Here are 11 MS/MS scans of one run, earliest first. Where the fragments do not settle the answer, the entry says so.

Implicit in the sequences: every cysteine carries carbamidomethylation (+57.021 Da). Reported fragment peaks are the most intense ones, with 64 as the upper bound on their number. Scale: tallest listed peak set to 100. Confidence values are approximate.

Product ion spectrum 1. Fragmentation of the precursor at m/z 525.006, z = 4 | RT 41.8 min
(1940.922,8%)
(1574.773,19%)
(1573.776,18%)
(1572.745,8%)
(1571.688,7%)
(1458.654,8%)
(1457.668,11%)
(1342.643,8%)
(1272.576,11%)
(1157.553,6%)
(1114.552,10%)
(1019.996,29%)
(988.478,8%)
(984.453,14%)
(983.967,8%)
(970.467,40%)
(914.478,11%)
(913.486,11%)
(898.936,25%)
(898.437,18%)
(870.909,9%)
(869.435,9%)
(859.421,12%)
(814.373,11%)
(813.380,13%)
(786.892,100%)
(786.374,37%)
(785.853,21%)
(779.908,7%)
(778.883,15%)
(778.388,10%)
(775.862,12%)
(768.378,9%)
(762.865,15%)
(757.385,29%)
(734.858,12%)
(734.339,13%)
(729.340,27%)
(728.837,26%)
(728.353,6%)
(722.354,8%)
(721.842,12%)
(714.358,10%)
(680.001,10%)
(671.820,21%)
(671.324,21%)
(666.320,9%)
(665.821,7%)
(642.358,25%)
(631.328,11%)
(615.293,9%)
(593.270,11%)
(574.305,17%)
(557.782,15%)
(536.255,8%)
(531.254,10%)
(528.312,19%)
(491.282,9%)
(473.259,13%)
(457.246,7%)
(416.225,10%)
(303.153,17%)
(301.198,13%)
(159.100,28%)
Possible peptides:
1. TALAPGNDRNSDTHGTLGSGR [99%]
Ion assignments: z1 (159.100); z3 (303.153); c9++ (457.246); z5 (473.259); c6 (528.312); z11++ (536.255); c11++ (557.782); z6 (574.305); z12++ (593.270); c12++ (615.293); z7 (631.328); c7 (642.358); c13++ (665.821); c13++ isotope (666.320); z13++ (671.324); z13++ isotope (671.820); z14++ (728.837); z14++ isotope (729.340); c14++ (734.339); c8 (757.385); c15++ (762.865); z8 (768.378); z15++ (785.853); c16++ (813.380); z16++ (814.373); z9 (869.435); c18++ (898.437); c18++ isotope (898.936); c9 (913.486); c20++ (970.467); z10 (984.453); c11 (1114.552); z13+H (1342.643); z14+H (1457.668)

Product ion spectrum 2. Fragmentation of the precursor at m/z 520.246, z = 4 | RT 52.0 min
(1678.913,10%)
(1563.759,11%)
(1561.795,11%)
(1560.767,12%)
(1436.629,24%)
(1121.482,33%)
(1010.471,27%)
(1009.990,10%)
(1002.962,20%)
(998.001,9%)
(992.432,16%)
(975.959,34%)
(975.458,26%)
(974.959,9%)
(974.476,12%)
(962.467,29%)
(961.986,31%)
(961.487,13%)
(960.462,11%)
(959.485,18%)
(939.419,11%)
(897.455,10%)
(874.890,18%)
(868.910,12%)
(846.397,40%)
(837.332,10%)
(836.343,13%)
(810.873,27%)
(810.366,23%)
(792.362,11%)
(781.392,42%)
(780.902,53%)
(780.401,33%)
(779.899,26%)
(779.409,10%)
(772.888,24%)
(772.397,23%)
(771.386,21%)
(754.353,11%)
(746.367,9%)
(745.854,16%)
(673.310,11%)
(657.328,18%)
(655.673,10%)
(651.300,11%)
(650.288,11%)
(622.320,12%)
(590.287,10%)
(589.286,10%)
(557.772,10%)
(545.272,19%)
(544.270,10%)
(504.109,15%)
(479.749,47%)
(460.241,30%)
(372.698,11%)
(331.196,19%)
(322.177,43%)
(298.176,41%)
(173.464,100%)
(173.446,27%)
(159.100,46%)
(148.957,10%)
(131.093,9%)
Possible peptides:
1. LAEEESCREDVTRVCPK [99%]
Ion assignments: z1 (131.093); z5++ (322.177); c3 (331.196); z6++ (372.698); c4 (460.241); z8++ (479.749); z9++ (544.270); c5 (589.286); z10++ (622.320); c16+++ (650.288); z12++ (745.854); z13++ (810.366); z13++ isotope (810.873); c7 (836.343); c14++ (846.397); z14++ (874.890); z15++ (939.419); c16++ (974.959); c8 (992.432); c9 (1121.482); c12 (1436.629)

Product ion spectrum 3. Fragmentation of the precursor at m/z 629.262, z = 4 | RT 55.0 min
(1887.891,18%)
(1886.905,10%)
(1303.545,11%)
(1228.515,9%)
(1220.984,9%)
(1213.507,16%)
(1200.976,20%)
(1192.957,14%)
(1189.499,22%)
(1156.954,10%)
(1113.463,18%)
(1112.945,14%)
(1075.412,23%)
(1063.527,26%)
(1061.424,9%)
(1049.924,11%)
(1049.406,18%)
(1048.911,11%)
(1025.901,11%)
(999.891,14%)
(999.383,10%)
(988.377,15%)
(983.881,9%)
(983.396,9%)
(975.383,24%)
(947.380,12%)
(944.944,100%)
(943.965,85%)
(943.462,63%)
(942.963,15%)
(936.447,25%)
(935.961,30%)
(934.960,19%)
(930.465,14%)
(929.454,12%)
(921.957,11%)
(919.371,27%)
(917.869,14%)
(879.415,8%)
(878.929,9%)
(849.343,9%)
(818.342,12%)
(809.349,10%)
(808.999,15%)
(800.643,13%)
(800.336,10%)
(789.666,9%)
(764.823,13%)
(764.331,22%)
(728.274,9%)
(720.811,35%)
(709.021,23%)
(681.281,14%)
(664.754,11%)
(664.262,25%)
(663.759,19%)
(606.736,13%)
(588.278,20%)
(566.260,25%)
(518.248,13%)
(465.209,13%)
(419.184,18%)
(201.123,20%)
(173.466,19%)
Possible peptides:
1. VSTCTDHELENHSM[Oxidation]YCVQCK [99%]
Ion assignments: z3 (419.184); c4 (465.209); z4 (518.248); c5 (566.260); z9++ (606.736); z10++ (663.759); z10++ isotope (664.262); c6 (681.281); c12++ (720.811); z11++ (728.274); c13++ (764.331); c7 (818.342); z13++ (849.343); z14++ (917.869); c15++ (919.371); c8 (947.380); z15++ (975.383); z7 (988.377); c16++ (999.383); c16++ isotope (999.891); z16++ (1025.901); c17++ (1048.911); c17++ isotope (1049.406); z8 (1075.412); c18++ (1112.945); c10 (1189.499); c19++ (1192.957); c11 (1303.545)

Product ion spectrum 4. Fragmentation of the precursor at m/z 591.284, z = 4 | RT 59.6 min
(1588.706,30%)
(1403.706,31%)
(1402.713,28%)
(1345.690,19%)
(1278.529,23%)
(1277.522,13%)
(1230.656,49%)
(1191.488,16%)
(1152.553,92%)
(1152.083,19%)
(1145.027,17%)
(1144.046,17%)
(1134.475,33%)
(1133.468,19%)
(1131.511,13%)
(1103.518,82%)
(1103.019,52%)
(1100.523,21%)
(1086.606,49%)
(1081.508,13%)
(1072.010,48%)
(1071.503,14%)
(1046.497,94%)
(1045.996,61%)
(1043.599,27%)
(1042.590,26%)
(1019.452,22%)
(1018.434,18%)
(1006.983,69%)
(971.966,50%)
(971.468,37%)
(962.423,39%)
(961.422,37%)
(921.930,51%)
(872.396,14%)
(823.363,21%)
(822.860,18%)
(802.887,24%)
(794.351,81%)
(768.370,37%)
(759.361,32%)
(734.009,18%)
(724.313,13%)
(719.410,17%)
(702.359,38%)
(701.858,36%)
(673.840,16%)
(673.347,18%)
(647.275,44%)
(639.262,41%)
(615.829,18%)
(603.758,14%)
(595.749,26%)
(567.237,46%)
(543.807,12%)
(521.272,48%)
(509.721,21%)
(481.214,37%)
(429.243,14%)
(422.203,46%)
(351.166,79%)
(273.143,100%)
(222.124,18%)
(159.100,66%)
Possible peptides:
1. FGEAVVVGRPGSGDGDSDQSRNR [99%]
Ion assignments: z1 (159.100); c2 (222.124); z2 (273.143); c3 (351.166); c4 (422.203); z3 (429.243); z8++ (481.214); z9++ (509.721); c5 (521.272); c11++ (543.807); z10++ (567.237); z11++ (595.749); c13++ (615.829); z12++ (639.262); c14++ (673.347); c15++ (701.858); c15++ isotope (702.359); c7 (719.410); z6 (759.361); z15++ (794.351); c17++ (802.887); z16++ (822.860); z16++ isotope (823.363); z17++ (872.396); z18++ (921.930); z8 (961.422); z8+H (962.423); z19++ (971.468); z19++ isotope (971.966); z20++ (1006.983); z9 (1018.434); z9+H (1019.452); c21++ (1045.996); c21++ isotope (1046.497); z21++ (1071.503); c11 (1086.606); c22++ (1103.019); c22++ isotope (1103.518); z10 (1133.468); z10+H (1134.475); c13 (1230.656); z12 (1277.522); z12+H (1278.529); c14 (1345.690); c15 (1402.713); c15 isotope (1403.706); z15+H (1588.706)

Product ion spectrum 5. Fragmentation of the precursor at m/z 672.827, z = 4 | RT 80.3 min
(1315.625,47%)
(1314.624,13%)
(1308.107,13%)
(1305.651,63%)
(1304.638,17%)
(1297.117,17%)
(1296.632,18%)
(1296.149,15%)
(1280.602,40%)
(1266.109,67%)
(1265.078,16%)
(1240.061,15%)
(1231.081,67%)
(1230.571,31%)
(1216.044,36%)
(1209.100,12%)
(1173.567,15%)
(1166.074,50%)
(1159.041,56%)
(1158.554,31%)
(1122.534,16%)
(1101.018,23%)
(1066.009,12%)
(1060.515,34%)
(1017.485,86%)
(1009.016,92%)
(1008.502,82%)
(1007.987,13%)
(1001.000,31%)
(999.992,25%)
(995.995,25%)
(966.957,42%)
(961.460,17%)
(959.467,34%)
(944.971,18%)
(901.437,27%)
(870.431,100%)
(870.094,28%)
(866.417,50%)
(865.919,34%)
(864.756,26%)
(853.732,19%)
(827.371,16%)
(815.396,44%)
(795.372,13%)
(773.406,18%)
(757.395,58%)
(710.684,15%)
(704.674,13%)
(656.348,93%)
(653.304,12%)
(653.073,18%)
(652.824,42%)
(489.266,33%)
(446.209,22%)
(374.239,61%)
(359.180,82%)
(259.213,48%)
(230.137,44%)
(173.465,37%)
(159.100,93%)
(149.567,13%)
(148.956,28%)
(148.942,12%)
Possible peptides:
1. IKDDRTNQNDSVPETAMTLPSEAR [99%]
Ion assignments: z1 (159.100); z2 (230.137); c2 (259.213); z3 (359.180); c3 (374.239); z4 (446.209); c4 (489.266); z6 (656.348); z7 (757.395); c14++ (815.396); z23+++ (853.732); c15++ (865.919); c15++ isotope (866.417); c16++ (901.437); z9 (959.467); c17++ (966.957); c18++ (1017.485); z10 (1060.515); z20++ (1101.018); c20++ (1122.534); c21++ (1166.074); z22++ (1216.044); c22++ (1230.571); c22++ isotope (1231.081); c23++ (1266.109); c11 (1304.638)

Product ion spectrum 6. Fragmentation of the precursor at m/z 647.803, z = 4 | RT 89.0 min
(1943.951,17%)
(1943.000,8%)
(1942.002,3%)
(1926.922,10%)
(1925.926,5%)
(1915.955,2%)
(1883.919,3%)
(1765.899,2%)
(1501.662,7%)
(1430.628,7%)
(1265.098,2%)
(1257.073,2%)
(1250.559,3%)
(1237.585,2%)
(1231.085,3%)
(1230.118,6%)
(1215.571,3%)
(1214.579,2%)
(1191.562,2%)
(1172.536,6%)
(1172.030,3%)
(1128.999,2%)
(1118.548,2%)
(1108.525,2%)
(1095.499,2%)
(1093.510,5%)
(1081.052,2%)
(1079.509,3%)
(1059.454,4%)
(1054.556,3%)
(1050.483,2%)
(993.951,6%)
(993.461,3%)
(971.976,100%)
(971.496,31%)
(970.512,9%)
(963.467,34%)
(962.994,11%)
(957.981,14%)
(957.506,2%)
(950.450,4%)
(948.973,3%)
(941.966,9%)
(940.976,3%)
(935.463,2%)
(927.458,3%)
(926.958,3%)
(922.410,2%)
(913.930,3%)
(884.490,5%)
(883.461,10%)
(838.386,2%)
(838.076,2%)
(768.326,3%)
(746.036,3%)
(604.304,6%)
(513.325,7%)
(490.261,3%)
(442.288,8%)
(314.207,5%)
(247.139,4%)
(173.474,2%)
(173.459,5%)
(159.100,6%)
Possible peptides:
1. QTSVGNTVLHYCSM[Oxidation]YGKPECLK [60%]
Ion assignments: c2 (247.139); c5 (490.261); c6 (604.304); z12++ (768.326); z16++ (993.461); z17++ (1050.483); c10 (1054.556); c19++ (1093.510); z20++ (1172.030); z20++ isotope (1172.536)

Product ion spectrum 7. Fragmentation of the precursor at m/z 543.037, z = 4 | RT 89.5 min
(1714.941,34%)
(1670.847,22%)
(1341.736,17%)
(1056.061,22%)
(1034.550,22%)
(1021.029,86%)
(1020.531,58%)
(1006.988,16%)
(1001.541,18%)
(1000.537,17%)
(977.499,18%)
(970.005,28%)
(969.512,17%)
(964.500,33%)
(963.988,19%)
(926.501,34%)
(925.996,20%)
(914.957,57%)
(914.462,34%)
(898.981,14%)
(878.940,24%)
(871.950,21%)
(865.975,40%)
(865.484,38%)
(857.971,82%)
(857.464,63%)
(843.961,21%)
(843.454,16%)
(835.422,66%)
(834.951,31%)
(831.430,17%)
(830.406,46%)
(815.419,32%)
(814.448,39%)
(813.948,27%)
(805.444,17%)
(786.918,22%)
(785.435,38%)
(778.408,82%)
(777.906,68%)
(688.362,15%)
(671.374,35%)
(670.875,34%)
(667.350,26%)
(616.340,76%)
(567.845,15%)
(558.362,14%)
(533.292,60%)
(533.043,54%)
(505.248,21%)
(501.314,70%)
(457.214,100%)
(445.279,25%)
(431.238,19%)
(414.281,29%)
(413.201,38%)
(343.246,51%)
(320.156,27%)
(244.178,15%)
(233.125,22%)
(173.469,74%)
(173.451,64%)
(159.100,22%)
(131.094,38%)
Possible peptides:
1. SQSHLPYFAPKPPSDSAVIK [99%]
Ion assignments: z1 (131.094); c2 (233.125); z2 (244.178); c3 (320.156); z3 (343.246); z4 (414.281); c4 (457.214); z5 (501.314); z6 (616.340); c6 (667.350); z13++ (670.875); z13++ isotope (671.374); c14++ (777.906); c14++ isotope (778.408); c7 (830.406); c15++ (835.422); z16++ (857.464); z16++ isotope (857.971); c16++ (878.940); c17++ (914.462); c17++ isotope (914.957); z17++ (925.996); z17++ isotope (926.501); c18++ (963.988); z18++ (969.512); z18++ isotope (970.005); c8 (977.499); c19++ (1020.531); c19++ isotope (1021.029); z13+H (1341.736); z16+H (1714.941)

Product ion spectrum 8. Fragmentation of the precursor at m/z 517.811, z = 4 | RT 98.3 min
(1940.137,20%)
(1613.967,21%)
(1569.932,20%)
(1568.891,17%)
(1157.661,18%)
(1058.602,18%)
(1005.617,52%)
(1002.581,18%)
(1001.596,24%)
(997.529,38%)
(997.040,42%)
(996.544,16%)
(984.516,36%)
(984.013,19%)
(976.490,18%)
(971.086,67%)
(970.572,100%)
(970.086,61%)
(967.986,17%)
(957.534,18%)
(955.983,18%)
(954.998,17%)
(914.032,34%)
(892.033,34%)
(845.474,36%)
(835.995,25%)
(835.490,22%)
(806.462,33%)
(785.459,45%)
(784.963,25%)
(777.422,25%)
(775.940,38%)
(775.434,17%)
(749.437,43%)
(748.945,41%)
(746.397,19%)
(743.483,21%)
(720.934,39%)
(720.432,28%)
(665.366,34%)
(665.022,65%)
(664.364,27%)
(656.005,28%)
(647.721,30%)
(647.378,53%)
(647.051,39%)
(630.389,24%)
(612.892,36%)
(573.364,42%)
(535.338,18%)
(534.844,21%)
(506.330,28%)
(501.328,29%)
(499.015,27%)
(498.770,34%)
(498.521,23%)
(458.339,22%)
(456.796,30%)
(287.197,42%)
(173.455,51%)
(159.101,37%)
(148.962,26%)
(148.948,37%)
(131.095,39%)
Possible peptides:
1. ILTIDGGGTRGVVALQTLRK [99%]
Ion assignments: z1 (131.095); z2 (287.197); z8++ (456.796); c4 (458.339); z4 (501.328); z9++ (506.330); z10++ (534.844); c5 (573.364); z11++ (612.892); c6 (630.389); c19+++ (647.051); z14++ (720.432); c15++ (720.934); z6+H (743.483); z15++ (748.945); c16++ (784.963); c16++ isotope (785.459); z16++ (806.462); c17++ (835.490); c17++ isotope (835.995); c9 (845.474); c18++ (892.033); c19++ (970.086); c10 (1001.596); c11 (1058.602); c12 (1157.661); z19+H (1940.137)

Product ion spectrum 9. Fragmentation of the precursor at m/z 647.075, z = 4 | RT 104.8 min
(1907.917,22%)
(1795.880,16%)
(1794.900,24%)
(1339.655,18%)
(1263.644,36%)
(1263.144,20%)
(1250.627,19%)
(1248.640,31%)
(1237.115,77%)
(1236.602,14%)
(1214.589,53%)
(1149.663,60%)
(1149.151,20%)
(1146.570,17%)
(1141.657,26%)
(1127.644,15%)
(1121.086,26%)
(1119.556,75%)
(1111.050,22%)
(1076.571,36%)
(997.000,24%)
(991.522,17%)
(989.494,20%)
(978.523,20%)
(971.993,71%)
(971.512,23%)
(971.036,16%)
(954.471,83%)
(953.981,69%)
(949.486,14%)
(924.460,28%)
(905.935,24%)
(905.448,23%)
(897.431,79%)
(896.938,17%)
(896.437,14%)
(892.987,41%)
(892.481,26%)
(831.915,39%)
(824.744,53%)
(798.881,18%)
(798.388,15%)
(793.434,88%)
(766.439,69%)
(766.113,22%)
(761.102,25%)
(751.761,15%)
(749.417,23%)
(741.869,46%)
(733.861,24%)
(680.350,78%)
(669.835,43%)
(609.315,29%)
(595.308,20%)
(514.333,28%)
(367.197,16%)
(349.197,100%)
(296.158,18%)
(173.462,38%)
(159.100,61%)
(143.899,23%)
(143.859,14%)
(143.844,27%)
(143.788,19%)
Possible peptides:
1. MPCPYPALTTEQKKELSDIAHR [90%]
Ion assignments: z1 (159.100); z2 (296.158); z3 (367.197); z5 (595.308); c14++ (831.915); c15++ (896.437); c15++ isotope (896.938); z8 (924.460); c21++ (1214.589)

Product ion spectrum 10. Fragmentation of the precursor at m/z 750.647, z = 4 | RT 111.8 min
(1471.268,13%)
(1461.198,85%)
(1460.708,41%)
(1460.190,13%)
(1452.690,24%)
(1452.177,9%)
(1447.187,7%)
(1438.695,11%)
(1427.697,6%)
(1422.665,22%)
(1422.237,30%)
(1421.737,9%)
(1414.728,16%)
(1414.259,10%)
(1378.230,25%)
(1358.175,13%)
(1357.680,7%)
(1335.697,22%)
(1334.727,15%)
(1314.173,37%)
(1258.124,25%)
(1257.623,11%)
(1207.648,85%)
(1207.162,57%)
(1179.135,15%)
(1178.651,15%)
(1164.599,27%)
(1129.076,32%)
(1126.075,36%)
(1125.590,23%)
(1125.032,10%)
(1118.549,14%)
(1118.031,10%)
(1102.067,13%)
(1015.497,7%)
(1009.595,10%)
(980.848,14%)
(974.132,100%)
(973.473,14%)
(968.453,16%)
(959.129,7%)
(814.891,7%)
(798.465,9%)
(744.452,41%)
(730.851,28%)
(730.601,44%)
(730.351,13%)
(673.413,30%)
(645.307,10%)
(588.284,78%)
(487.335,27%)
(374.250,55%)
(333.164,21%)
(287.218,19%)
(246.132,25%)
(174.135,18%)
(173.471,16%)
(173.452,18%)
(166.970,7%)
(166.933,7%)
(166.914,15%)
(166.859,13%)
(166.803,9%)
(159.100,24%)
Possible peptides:
1. RLSLWAAPPGPPLSGGLSPDSKPGGAPSSSR [90%]
Ion assignments: z1 (159.100); c1 (174.135); z2 (246.132); c2 (287.218); z3 (333.164); c3 (374.250); c4 (487.335); z6 (588.284); z7 (645.307); c5 (673.413); c6 (744.452); c9 (1009.595); z25++ (1129.076); z26++ (1164.599); c24++ (1178.651); c25++ (1207.162); z27++ (1257.623); z27++ isotope (1258.124); z28++ (1314.173); c28++ (1334.727); z29++ (1357.680); z29++ isotope (1358.175); c29++ (1378.230); c30++ (1421.737); c30++ isotope (1422.237)

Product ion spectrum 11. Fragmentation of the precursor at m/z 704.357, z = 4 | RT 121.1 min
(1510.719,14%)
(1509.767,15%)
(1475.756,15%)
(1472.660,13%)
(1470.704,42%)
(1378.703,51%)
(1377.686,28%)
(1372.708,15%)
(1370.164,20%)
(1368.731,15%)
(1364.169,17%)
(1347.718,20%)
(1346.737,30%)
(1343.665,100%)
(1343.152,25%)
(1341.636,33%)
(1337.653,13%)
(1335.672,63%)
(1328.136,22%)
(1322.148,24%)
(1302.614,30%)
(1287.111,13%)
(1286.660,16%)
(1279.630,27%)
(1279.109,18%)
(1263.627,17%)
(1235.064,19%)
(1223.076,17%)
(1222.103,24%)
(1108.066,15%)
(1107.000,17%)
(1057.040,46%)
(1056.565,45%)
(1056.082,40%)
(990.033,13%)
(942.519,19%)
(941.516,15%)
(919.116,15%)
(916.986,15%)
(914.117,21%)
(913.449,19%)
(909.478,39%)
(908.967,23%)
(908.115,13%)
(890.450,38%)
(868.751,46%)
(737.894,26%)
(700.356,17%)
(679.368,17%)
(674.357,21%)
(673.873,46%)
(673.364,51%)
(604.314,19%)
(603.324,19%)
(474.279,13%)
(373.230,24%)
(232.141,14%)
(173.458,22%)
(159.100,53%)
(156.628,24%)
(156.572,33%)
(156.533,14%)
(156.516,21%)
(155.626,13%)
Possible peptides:
1. ELPEEQQQRWEAFVSGPLAETNKK [90%]
Ion assignments: z3 (373.230); z4 (474.279); z5 (603.324); z13++ (673.364); z6 (674.357); z14++ (737.894); z23+++ (890.450); z16++ (908.967); z9 (941.516); z9+H (942.519); c21++ (1222.103); c22++ (1279.109); c10 (1341.636); c23++ (1343.152); c11 (1470.704)

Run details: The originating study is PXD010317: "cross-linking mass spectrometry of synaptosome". Material from Mus musculus was analysed. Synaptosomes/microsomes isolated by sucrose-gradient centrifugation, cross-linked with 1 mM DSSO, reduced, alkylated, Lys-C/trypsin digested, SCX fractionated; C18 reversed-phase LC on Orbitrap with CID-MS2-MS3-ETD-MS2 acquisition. Experimental condition: run type: fraction series; strain: C57BL/6; material: hippocampus; extract: synaptosome fraction; treatment: DSSO cross-linking; fraction: SCX fraction 17. Proteins were subjected to digestion with trypsin. MS/MS on LTQ Orbitrap Elite, fragmentation by ETD.